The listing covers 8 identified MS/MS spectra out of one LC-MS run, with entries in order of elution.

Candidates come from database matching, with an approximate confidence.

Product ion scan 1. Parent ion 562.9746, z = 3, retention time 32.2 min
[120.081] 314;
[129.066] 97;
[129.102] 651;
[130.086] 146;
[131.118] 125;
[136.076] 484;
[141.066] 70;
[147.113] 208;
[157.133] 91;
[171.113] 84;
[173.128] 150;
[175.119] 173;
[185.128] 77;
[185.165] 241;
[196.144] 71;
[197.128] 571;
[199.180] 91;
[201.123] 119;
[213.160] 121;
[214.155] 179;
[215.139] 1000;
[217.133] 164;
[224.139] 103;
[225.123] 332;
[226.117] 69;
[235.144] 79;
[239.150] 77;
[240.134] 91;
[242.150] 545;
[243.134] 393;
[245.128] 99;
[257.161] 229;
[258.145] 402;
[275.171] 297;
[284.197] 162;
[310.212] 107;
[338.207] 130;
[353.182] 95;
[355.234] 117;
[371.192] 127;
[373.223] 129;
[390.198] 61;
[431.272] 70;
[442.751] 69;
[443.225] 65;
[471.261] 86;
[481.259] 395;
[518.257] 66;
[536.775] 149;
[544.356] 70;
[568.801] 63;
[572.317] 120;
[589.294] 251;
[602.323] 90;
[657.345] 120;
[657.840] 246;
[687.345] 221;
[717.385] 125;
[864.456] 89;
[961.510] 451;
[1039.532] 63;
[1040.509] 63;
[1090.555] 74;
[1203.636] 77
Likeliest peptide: ELIQLEPFKAQDQK
Chance of being right: 99%
Ions assigned:
- 147.113: y1 +K
- 275.171: y2 +Q
- 390.198: y3 +D
- 518.257: y4 +Q
- 589.294: y5 +A
- 717.385: y6 +K
- 864.456: y7 +F
- 961.510: y8 +P
- 481.259: y8 2+
- 1090.555: y9 +E
- 1203.636: y10 +L
- 602.323: y10 2+
- 243.134: b2 +EL
- 129.102: y1-H2O
- 130.086: y1-NH3
- 257.161: y2-H2O
- 258.145: y2-NH3
- 536.775: y9-H2O 2+
- 657.345: y11-H2O 2+
- 657.840: y11-NH3 2+
- 225.123: b2-H2O
- 338.207: b3-H2O
- 215.139: a2
- 214.155: internal IQ-CO
- 217.133: internal PF-CO
- 242.150: internal IQ
- 245.128: internal PF
- 353.182: internal QLE-H2O
- 355.234: internal LIQ
- 371.192: internal QLE
- 373.223: internal PFK
- 443.225: internal KAQD
- 572.317: internal PFKAQ
- 687.345: internal PFKAQD
- 120.081: Imm-F

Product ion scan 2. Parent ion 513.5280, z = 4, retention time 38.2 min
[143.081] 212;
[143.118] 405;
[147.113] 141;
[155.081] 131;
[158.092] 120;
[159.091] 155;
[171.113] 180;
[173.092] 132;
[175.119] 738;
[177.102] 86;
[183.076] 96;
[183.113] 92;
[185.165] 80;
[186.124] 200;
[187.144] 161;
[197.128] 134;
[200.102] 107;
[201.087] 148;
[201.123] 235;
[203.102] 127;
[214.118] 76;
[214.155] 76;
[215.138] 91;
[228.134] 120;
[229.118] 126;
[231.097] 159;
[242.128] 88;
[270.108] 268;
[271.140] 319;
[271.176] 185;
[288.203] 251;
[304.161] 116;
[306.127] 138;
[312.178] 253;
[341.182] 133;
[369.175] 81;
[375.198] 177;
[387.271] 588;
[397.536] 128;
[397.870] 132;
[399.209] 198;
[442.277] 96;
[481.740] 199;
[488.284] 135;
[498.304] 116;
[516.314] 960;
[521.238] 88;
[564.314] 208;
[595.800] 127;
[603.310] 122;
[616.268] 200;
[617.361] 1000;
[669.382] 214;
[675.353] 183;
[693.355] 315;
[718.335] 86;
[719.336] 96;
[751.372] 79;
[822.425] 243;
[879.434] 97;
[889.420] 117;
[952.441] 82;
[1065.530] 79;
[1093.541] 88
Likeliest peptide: AAQLDLSQHGLSNVTEVLR
Chance of being right: 90%
Ions assigned:
- 175.119: y1 +R
- 288.203: y2 +L
- 387.271: y3 +V
- 516.314: y4 +E
- 617.361: y5 +T
- 143.081: b2 +AA
- 271.140: b3 +Q
- 158.092: y1-NH3
- 271.176: y2-NH3
- 498.304: y4-H2O
Further peaks fit a co-eluting peptide: EAFPGDVFYLHSR/3 at m/z 513.25, with b2 201.087, y3 399.209, y5 675.353, y6 822.425, y9 1093.541

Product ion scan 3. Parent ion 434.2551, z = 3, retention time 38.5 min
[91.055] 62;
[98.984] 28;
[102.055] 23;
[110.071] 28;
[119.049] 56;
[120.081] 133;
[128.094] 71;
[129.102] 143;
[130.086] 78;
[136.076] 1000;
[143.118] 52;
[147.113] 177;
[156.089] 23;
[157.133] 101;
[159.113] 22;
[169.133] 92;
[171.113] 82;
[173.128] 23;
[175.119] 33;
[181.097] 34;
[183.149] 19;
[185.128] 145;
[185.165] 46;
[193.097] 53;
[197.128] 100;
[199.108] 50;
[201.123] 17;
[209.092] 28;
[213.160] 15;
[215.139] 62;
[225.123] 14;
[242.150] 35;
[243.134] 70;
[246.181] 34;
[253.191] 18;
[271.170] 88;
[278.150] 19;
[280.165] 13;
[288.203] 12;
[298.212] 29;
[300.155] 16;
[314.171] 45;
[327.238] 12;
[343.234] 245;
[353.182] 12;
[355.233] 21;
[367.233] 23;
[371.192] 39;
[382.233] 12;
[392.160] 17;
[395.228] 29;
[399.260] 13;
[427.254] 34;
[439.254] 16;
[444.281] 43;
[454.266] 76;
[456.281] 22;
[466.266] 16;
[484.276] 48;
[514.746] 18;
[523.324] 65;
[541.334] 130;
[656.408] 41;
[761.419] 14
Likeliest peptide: IALEIGYPTPVK
Chance of being right: 99%
Ions assigned:
- 147.113: y1 +K
- 246.181: y2 +V
- 343.234: y3 +P
- 444.281: y4 +T
- 541.334: y5 +P
- 271.170: y5 2+
- 761.419: y7 +GY
- 185.128: b2 +IA
- 298.212: b3 +L
- 427.254: b4 +E
- 129.102: y1-H2O
- 130.086: y1-NH3
- 523.324: y5-H2O
- 157.133: a2
- 399.260: a4
- 143.118: internal IG-CO
- 169.133: internal PV-CO
- 171.113: internal IG
- 181.097: internal PT-H2O
- 197.128: internal PV
- 199.108: internal PT
- 215.139: internal LE-CO
- 225.123: internal LE-H2O
- 243.134: internal LE
- 300.155: internal EIG
- 314.171: internal ALE
- 395.228: internal PTPV
- 102.055: Imm-E
- 136.076: Imm-Y

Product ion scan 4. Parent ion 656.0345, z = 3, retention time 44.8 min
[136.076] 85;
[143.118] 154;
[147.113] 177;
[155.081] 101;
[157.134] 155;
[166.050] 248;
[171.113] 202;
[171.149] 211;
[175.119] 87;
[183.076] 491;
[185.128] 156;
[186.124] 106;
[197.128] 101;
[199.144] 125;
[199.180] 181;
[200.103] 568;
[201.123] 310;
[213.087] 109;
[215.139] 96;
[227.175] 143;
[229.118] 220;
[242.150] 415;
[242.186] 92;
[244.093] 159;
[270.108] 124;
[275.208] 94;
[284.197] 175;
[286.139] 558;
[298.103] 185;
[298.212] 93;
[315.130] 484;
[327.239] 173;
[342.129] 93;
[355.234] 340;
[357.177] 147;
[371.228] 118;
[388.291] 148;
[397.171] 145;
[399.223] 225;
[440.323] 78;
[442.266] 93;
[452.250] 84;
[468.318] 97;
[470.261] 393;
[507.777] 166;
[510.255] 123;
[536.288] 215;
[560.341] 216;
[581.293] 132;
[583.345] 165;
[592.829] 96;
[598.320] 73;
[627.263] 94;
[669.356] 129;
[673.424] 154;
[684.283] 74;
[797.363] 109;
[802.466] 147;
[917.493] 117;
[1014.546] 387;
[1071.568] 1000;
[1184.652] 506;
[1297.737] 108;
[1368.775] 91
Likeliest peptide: AQDLGLAIIGPDELGDLKK
Chance of being right: 99%
Ions assigned:
- 147.113: y1 +K
- 275.208: y2 +K
- 388.291: y3 +L
- 560.341: y5 +GD
- 673.424: y6 +L
- 802.466: y7 +E
- 917.493: y8 +D
- 1014.546: y9 +P
- 507.777: y9 2+
- 1071.568: y10 +G
- 536.288: y10 2+
- 1184.652: y11 +I
- 592.829: y11 2+
- 1297.737: y12 +I
- 1368.775: y13 +A
- 200.103: b2 +AQ
- 315.130: b3 +D
- 598.320: b6 +LGL
- 669.356: b7 +A
- 183.076: b2-NH3
- 298.103: b3-NH3
- 581.293: b6-NH3
- 143.118: internal LG-CO
- 155.081: internal GP
- 157.134: internal LA-CO
- 171.113: internal LG
- 185.128: internal LA
- 199.180: internal II-CO
- 201.123: internal DL-CO
- 213.087: internal PD
- 227.175: internal II
- 229.118: internal DL
- 242.150: internal GLA
- 242.186: internal LK
- 244.093: internal QD
- 270.108: internal GPD
- 284.197: internal LGL
- 286.139: internal DLG
- 298.212: internal LAI
- 342.129: internal PDE
- 355.234: internal LGLA
- 357.177: internal QDL
- 399.223: internal DLGL
- 627.263: internal PDELGD

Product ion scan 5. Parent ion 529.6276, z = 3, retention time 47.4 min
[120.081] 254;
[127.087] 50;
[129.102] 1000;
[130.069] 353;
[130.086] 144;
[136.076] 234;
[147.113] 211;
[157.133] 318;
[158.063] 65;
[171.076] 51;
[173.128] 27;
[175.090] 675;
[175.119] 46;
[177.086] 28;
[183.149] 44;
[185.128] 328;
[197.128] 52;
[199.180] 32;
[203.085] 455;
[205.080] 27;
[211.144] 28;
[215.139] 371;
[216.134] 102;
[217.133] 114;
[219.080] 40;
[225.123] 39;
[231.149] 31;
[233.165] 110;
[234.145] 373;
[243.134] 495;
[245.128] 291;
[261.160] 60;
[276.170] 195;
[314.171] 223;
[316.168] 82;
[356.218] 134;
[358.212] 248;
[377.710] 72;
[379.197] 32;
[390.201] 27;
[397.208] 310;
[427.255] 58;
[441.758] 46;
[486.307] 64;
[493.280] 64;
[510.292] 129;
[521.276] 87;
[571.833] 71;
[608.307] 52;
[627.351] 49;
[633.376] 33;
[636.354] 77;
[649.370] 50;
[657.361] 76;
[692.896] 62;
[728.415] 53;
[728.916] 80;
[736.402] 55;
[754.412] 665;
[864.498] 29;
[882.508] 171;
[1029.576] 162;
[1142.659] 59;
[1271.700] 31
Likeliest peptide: MALELFKPFIYSK
Chance of being right: 99%
Ions assigned:
- 147.113: y1 +K
- 234.145: y2 +S
- 397.208: y3 +Y
- 510.292: y4 +I
- 657.361: y5 +F
- 754.412: y6 +P
- 377.710: y6 2+
- 882.508: y7 +K
- 441.758: y7 2+
- 1029.576: y8 +F
- 1142.659: y9 +L
- 571.833: y9 2+
- 1271.700: y10 +E
- 636.354: y10 2+
- 692.896: y11 2+ +L
- 728.415: y12 2+ +A
- 203.085: b2 +MA
- 316.168: b3 +L
- 129.102: y1-H2O
- 130.086: y1-NH3
- 216.134: y2-H2O
- 379.197: y3-H2O
- 736.402: y6-H2O
- 864.498: y7-H2O
- 627.351: y10-H2O 2+
- 175.090: a2
- 157.133: internal AL-CO
- 185.128: internal AL
- 215.139: internal LE-CO
- 217.133: internal PF-CO
- 225.123: internal LE-H2O
- 233.165: internal LF-CO
- 243.134: internal LE
- 245.128: internal PF
- 261.160: internal LF
- 276.170: internal FK
- 314.171: internal ALE
- 356.218: internal LEL
- 358.212: internal PFI
- 390.201: internal ELF
- 427.255: internal ALEL
- 486.307: internal LFKP
- 521.276: internal PFIY
- 608.307: internal PFIYS
- 120.081: Imm-F
- 136.076: Imm-Y
- 728.916: y12 2+ M+1

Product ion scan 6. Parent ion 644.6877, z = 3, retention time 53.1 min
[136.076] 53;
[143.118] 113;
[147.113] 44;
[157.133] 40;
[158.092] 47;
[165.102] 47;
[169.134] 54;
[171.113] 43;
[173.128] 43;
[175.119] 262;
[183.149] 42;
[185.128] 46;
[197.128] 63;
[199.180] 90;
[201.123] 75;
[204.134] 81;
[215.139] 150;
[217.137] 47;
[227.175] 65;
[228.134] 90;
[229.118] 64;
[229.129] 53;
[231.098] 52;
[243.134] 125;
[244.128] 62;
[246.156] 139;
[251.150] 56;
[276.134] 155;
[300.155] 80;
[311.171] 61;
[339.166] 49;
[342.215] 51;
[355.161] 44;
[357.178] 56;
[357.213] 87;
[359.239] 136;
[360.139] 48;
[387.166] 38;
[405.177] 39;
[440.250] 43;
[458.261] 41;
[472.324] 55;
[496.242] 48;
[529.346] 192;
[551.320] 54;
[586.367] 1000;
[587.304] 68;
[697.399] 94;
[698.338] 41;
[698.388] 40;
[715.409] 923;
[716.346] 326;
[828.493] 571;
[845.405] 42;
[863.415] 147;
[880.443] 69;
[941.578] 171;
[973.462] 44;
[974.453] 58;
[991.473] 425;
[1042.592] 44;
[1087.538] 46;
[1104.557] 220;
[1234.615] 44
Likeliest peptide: KDITEEFQILEGGLLAR
Chance of being right: 99%
Ions assigned:
- 175.119: y1 +R
- 246.156: y2 +A
- 359.239: y3 +L
- 472.324: y4 +L
- 529.346: y5 +G
- 586.367: y6 +G
- 715.409: y7 +E
- 828.493: y8 +L
- 941.578: y9 +I
- 244.128: b2 +KD
- 357.213: b3 +I
- 458.261: b4 +T
- 587.304: b5 +E
- 716.346: b6 +E
- 863.415: b7 +F
- 991.473: b8 +Q
- 496.242: b8 2+
- 1104.557: b9 +I
- 158.092: y1-NH3
- 229.129: y2-NH3
- 342.215: y3-NH3
- 697.399: y7-H2O
- 698.388: y7-NH3
- 440.250: b4-H2O
- 698.338: b6-H2O
- 845.405: b7-H2O
- 973.462: b8-H2O
- 974.453: b8-NH3
- 1087.538: b9-NH3
- 143.118: internal GL-CO
- 157.133: internal LA-CO
- 171.113: internal GL
- 185.128: internal LA
- 197.128: internal IT-H2O
- 199.180: internal IL-CO
- 201.123: internal DI-CO
- 215.139: internal IT
- 227.175: internal IL
- 228.134: internal GGL
- 229.118: internal DI
- 231.098: internal TE
- 243.134: internal LE
- 276.134: internal FQ
- 300.155: internal LEG
- 357.178: internal LEGG
- 360.139: internal TEE
- 387.166: internal EFQ-H2O
- 405.177: internal EFQ

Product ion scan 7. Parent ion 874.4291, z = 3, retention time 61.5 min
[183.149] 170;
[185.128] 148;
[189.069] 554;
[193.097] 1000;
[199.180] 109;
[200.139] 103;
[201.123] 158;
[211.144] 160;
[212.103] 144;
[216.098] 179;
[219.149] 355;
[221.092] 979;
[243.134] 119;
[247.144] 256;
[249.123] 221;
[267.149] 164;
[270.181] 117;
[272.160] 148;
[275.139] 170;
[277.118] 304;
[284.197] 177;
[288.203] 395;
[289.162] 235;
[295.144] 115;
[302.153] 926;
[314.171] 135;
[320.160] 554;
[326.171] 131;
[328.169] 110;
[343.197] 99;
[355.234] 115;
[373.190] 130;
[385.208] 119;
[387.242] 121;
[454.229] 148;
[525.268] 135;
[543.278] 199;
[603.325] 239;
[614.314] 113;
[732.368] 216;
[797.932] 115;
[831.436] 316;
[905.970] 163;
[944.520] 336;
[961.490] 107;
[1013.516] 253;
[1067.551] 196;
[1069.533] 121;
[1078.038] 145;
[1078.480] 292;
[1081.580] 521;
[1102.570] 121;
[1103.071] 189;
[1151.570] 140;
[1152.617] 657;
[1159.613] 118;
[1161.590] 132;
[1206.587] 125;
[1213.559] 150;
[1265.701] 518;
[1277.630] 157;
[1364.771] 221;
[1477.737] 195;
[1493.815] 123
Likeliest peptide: GYVFESQTDTEVIAHLVEWELR
Chance of being right: 90%
Ions assigned:
- 288.203: y2 +LR
- 603.325: y4 +WE
- 732.368: y5 +E
- 831.436: y6 +V
- 944.520: y7 +L
- 1081.580: y8 +H
- 1152.617: y9 +A
- 1265.701: y10 +I
- 1364.771: y11 +V
- 1493.815: y12 +E
- 797.932: y13 2+ +T
- 905.970: y15 2+ +TD
- 1013.516: y17 2+ +SQ
- 1078.038: y18 2+ +E
- 1151.570: y19 2+ +F
- 221.092: b2 +GY
- 320.160: b3 +V
- 961.490: y16-NH3 2+
- 1069.533: y18-NH3 2+
- 302.153: b3-H2O
- 193.097: a2
- 185.128: internal IA
- 216.098: internal SQ
- 219.149: internal VF-CO
- 243.134: internal EL
- 247.144: internal VF
- 249.123: internal FE-CO
- 277.118: internal FE
- 284.197: internal VIA

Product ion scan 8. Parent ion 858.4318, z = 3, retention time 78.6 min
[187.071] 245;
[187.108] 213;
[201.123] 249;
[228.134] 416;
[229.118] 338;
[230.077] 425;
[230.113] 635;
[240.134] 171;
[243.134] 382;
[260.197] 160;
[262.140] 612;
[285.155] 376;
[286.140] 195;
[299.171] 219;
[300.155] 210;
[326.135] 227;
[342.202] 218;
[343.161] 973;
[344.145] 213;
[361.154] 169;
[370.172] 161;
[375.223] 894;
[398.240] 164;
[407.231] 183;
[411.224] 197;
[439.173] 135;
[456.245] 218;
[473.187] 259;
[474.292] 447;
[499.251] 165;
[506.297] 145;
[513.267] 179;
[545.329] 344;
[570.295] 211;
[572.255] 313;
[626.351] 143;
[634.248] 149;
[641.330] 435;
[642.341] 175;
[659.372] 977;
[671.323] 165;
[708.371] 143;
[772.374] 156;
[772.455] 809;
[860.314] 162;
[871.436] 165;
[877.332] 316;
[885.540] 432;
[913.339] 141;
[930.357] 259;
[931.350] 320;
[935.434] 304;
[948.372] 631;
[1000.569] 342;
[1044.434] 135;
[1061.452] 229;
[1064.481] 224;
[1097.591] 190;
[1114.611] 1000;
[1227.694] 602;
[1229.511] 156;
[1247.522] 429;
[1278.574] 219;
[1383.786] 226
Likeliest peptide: TGAMSADNEAIEGVLNDLINAVLDK
Chance of being right: 99%
Ions assigned:
- 262.140: y2 +DK
- 375.223: y3 +L
- 474.292: y4 +V
- 545.329: y5 +A
- 659.372: y6 +N
- 772.455: y7 +I
- 885.540: y8 +L
- 1000.569: y9 +D
- 1114.611: y10 +N
- 1227.694: y11 +L
- 1383.786: y13 +GV
- 230.113: b3 +TGA
- 361.154: b4 +M
- 634.248: b7 +SAD
- 877.332: b9 +NE
- 948.372: b10 +A
- 1061.452: b11 +I
- 1247.522: b13 +EG
- 642.341: y6-NH3
- 1097.591: y10-NH3
- 860.314: b9-NH3
- 930.357: b10-H2O
- 931.350: b10-NH3
- 1044.434: b11-NH3
- 1229.511: b13-H2O
- 187.071: internal AD
- 201.123: internal DL-CO
- 228.134: internal LN
- 229.118: internal DL
- 230.077: internal DN
- 243.134: internal IE
- 285.155: internal NAV
- 286.140: internal EGV
- 299.171: internal INA
- 300.155: internal IEG
- 342.202: internal DLI
- 343.161: internal LND
- 398.240: internal INAV
- 456.245: internal LNDL

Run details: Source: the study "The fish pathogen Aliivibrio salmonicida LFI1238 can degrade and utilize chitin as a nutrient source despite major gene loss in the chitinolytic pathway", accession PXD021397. Sample species: Aliivibrio salmonicida LFI1238. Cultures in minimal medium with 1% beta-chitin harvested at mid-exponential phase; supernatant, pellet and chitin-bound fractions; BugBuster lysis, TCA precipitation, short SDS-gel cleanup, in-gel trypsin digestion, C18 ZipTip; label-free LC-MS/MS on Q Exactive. Sample conditions: strain: LFI1238; medium: minimal medium with 1% beta-chitin as sole carbon source; time: mid-exponential phase. Proteins were digested with trypsin. Instrument and fragmentation method: Q Exactive, HCD.